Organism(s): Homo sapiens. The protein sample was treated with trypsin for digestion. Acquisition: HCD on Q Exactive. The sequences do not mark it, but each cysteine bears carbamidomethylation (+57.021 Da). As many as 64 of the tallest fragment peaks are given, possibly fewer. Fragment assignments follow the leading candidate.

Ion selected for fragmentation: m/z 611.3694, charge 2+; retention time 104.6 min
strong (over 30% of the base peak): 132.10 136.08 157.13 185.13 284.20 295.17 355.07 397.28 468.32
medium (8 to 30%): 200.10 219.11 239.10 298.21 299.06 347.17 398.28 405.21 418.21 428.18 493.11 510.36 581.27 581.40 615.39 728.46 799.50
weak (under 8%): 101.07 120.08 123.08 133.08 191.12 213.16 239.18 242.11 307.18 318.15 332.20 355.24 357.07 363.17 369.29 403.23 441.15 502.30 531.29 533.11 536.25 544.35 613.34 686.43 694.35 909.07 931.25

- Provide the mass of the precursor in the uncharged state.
  1220.724 Da, the result of (m/z minus 1.00728) times 2.

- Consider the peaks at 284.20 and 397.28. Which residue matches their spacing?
  Gap: 113.08 | Match: leucine or isoleucine (L/I) | Residue mass: 113.08

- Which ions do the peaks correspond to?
  132.10 y1+
295.17 y2+
185.13 b2+
284.20 b3+
397.28 b4+
510.36 b5+
581.40 b6+
799.50 b8+
405.21 y3-H2O+
157.13 a2+
369.29 a4+
191.12 AF-CO internal
200.10 AQ internal
213.16 LV internal
219.11 AF internal
298.21 LIA internal
332.20 IAF internal
347.17 FAQ internal
363.17 AQY internal
403.23 IAFA internal
418.21 AFAQ internal
101.07 immonium Q
120.08 immonium F
136.08 immonium Y

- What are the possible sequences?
  ALVLIAFAQYL - confident, 99%

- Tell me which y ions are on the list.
  y1 and y2.